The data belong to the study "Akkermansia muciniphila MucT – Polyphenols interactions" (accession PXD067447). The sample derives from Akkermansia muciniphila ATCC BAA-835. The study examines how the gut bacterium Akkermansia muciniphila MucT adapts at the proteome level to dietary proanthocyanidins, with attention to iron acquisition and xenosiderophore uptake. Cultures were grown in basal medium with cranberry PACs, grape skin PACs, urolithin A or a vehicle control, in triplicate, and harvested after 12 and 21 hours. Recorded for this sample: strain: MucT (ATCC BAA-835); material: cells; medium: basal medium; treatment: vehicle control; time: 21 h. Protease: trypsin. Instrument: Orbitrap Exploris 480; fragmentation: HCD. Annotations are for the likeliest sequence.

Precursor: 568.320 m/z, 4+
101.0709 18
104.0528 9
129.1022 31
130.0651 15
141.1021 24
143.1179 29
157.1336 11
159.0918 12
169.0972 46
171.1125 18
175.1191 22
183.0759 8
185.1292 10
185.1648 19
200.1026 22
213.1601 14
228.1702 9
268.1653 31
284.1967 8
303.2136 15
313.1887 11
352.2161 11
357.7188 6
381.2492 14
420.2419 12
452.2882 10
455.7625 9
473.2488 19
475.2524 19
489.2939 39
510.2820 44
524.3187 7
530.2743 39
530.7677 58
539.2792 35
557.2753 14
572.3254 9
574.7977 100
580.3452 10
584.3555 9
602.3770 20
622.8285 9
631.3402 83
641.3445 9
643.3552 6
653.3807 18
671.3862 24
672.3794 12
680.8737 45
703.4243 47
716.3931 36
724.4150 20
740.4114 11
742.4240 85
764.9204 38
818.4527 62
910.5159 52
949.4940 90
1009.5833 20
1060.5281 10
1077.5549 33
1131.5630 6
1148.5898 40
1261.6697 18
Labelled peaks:
y1: 175.12
y2: 303.21
y3: 489.29
y4: 602.38
y5: 703.42
y5²⁺: 352.22
y6: 818.45
y7: 949.49
y7²⁺: 475.25
y8: 1077.55
y8²⁺: 539.28
y9: 1148.59
y9²⁺: 574.80
y10: 1261.67
y10²⁺: 631.34
y11²⁺: 680.87
y12²⁺: 716.39
y13²⁺: 764.92
y13³⁺: 510.28
b2: 171.11
b5: 584.36
b6: 671.39
b7: 742.42
b8²⁺: 420.24
b9: 910.52
b9²⁺: 455.76
b10: 1009.58
y8-NH3: 1060.53
y8-H2O²⁺: 530.27
y8-NH3²⁺: 530.77
y9-NH3: 1131.56
y10-NH3²⁺: 622.83
b4-NH3: 381.25
b6-H2O: 653.38
b7-H2O: 724.42
a2: 143.12
int AP-CO: 141.10
int LA-CO: 157.13
int AP: 169.10
int LA: 185.13
int LV-CO: 185.16
int AQ: 200.10
int LV: 213.16
int VK: 228.17
int PAV: 268.17
int AVL: 284.20
int LAQ: 313.19
int PAVLA: 452.29
int KWSA: 473.25
int PAVLAQ: 580.35
immonium Q: 101.07
immonium M: 104.05
immonium W: 159.09
Proposed peptide: GLVKWSAPAVLAQMDTLWKR
Match probability: 0.99
PTMs: none | Formula: C105H168N28O26S | Intensity explained: 92% | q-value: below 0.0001 | Protein: Tetratricopeptide TPR_2 repeat protein (Amuc_0544, B2UP12) | Observed mass: 2269.251 Da | Order taken from the database: G1-L2, V3-W5